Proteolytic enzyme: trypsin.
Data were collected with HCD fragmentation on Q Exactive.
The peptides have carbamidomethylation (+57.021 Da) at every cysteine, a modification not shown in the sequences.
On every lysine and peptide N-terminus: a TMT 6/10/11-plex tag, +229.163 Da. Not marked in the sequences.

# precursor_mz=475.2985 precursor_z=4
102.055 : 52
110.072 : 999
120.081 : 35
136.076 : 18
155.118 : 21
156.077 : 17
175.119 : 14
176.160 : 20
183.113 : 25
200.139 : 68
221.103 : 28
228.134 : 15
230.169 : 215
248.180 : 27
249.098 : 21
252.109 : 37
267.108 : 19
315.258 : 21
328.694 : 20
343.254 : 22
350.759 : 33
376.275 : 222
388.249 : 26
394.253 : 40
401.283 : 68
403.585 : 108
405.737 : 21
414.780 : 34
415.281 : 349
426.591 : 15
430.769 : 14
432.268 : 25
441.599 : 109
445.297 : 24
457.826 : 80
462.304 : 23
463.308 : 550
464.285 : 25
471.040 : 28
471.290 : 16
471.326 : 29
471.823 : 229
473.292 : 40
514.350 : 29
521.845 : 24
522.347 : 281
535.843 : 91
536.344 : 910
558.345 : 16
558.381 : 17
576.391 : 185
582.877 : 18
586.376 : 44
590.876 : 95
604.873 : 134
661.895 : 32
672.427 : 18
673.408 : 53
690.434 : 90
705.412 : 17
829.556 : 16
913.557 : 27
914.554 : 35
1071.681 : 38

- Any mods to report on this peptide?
  Negative.

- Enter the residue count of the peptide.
  The peptide has 10 residues.

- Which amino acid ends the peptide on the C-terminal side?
  K (lysine).

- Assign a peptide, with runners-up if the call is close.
  LKEIEHNLSK
Confidence: 0.99

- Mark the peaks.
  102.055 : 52 E immonium
110.072 : 999 H immonium
120.081 : 35 unknown
136.076 : 18 unknown
155.118 : 21 unknown
156.077 : 17 unknown
175.119 : 14 unknown
176.160 : 20 unknown
183.113 : 25 unknown
200.139 : 68 int. NL-CO
221.103 : 28 unknown
228.134 : 15 int. NL
230.169 : 215 intact tag
248.180 : 27 unknown
249.098 : 21 int. EH-H2O
252.109 : 37 int. HN
267.108 : 19 int. EH
315.258 : 21 a1
328.694 : 20 unknown
343.254 : 22 b1
350.759 : 33 b2²⁺
376.275 : 222 y1
388.249 : 26 unknown
394.253 : 40 unknown
401.283 : 68 unknown
403.585 : 108 b6³⁺
405.737 : 21 y5-NH3²⁺
414.780 : 34 unknown
415.281 : 349 b3²⁺
426.591 : 15 unknown
430.769 : 14 unknown
432.268 : 25 unknown
441.599 : 109 b7³⁺
445.297 : 24 y2-H2O
457.826 : 80 unknown
462.304 : 23 unknown
463.308 : 550 y2
464.285 : 25 unknown
471.040 : 28 prec-NH3⁴⁺
471.290 : 16 prec-NH3⁴⁺+i
471.326 : 29 unknown
471.823 : 229 b4²⁺
473.292 : 40 unknown
514.350 : 29 unknown
521.845 : 24 unknown
522.347 : 281 unknown
535.843 : 91 unknown
536.344 : 910 b5²⁺
558.345 : 16 unknown
558.381 : 17 y3-H2O
576.391 : 185 y3
582.877 : 18 unknown
586.376 : 44 unknown
590.876 : 95 unknown
604.873 : 134 b6²⁺
661.895 : 32 b7²⁺
672.427 : 18 y4-H2O
673.408 : 53 y4-NH3
690.434 : 90 y4
705.412 : 17 unknown
829.556 : 16 b3
913.557 : 27 unknown
914.554 : 35 unknown
1071.681 : 38 b5